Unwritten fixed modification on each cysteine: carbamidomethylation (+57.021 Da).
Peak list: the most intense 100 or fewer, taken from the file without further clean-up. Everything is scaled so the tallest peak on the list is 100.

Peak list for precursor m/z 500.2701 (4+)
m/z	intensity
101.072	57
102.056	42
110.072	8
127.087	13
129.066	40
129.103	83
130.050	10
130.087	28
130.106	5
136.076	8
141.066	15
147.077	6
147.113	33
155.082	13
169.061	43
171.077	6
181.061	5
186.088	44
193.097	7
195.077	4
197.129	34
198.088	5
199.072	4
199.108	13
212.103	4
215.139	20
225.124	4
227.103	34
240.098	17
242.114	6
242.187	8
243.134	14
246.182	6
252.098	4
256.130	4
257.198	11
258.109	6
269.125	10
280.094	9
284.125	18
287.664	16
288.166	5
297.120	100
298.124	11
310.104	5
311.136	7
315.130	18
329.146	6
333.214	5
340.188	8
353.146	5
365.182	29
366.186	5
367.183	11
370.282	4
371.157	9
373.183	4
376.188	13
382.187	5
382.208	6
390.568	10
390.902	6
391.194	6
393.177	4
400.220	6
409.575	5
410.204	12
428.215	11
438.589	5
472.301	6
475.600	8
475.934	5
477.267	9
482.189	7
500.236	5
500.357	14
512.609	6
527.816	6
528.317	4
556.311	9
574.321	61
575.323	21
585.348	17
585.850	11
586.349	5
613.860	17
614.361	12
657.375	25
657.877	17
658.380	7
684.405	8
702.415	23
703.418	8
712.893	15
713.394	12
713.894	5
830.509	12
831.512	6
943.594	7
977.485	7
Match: EGQLEQSGPELKKPGSSVK
Match confidence: very high, 99%
Theoretical neutral mass: 1997.0429 Da; Intensity explained: 76%; Backbone bonds with an ion: 13 of 18; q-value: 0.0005; Observed mass: 1997.051 Da
Peak identities: 101.072 is Imm-Q, 102.056 is a1, 127.087 is int(GP-CO), 129.103 is y1-H2O, 130.087 is y1-NH3, 130.106 is y1-H2O M+1, 147.113 is y1, 155.082 is int(GP), 169.061 is b2-H2O, 186.088 is int(GQ), 199.108 is int(PE-CO), 215.139 is int(LE-CO), 225.124 is int(LE-H2O), 227.103 is int(PE), 240.098 is int(EQ-H2O), 242.114 is int(SGP), 242.187 is int(LK), 243.134 is int(LE), 246.182 is y2, 257.198 is int(KK), 258.109 is int(EQ), 284.125 is int(GPE), 287.664 is y6++, 288.166 is y6++ M+1, 297.120 is b3-H2O, 298.124 is b3-H2O M+1, 315.130 is b3, 329.146 is int(PGSS), 333.214 is y3, 340.188 is int(PEL), 370.282 is int(LKK), 371.157 is int(SGPE), 390.568 is y11+++, 390.902 is y11+++ M+1, 400.220 is a4, 409.575 is y12+++, 410.204 is b4-H2O, 428.215 is b4, 438.589 is y13+++, 472.301 is y9++, 477.267 is y5, 527.816 is y10-H2O++, 528.317 is y10-H2O++ M+1, 556.311 is y6-H2O, 574.321 is y6, 575.323 is y6 M+1, 585.348 is y11++, 585.850 is y11++ M+1, 586.349 is y11++ M+2, 613.860 is y12++, 614.361 is y12++ M+1, 657.375 is y13++, 657.877 is y13++ M+1, 658.380 is y13++ M+2, 684.405 is y7-H2O, 702.415 is y7, 703.418 is y7 M+1, 712.893 is y14-NH3++, 713.394 is y14-NH3++ M+1, 713.894 is y14-NH3++ M+2, 830.509 is y8, 831.512 is y8 M+1, 943.594 is y9

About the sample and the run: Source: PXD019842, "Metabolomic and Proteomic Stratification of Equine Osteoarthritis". Organism: Equus caballus. Recorded for this sample: material: synovial fluid; extract: native (no depletion). Protease for the digest: trypsin. Note that the instrument was Q Exactive.